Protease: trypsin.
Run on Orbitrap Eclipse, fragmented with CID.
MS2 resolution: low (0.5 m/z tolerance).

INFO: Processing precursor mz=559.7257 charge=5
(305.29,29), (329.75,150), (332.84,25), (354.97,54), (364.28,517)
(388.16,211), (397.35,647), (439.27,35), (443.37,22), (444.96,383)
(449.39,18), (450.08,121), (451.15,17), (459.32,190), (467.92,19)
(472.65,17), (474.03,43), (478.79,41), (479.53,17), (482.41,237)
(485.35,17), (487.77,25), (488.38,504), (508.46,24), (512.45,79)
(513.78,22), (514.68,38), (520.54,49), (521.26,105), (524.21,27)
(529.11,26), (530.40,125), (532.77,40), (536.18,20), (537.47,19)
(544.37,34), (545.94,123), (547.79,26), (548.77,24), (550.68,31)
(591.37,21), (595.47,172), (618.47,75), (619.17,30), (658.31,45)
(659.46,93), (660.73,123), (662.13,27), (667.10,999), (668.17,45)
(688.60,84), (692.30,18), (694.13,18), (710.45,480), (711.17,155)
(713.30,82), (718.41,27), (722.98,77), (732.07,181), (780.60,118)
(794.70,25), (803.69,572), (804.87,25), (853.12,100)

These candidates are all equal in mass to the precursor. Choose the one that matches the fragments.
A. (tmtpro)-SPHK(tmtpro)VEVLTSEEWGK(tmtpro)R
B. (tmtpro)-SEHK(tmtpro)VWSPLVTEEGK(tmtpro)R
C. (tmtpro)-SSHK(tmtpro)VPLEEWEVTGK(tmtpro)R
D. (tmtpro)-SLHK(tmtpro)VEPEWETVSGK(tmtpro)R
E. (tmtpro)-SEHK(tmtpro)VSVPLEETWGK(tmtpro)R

(tmtpro)-SEHK(tmtpro)VWSPLVTEEGK(tmtpro)R, labeled B. Matched b and y ions: 2 for A, 27 for B, 3 for C, 4 for D and 19 for E.

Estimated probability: 0.99
Peak labels: 667.10 y9(2+) | 397.35 y4(2+) | 803.69 y11(2+) | 364.28 a1 | 710.45 y10(2+) | 444.96 y9(3+) | 732.07 b7(2+) | 595.47 b5(2+) | 329.75 b3(2+) | 545.94 b4(2+) | 780.60 b8(2+) | 521.26 b2 | 853.12 y12(2+) | 688.60 b6(2+) | 713.30 y13(3+) | 618.47 y8(2+) | 658.31 b3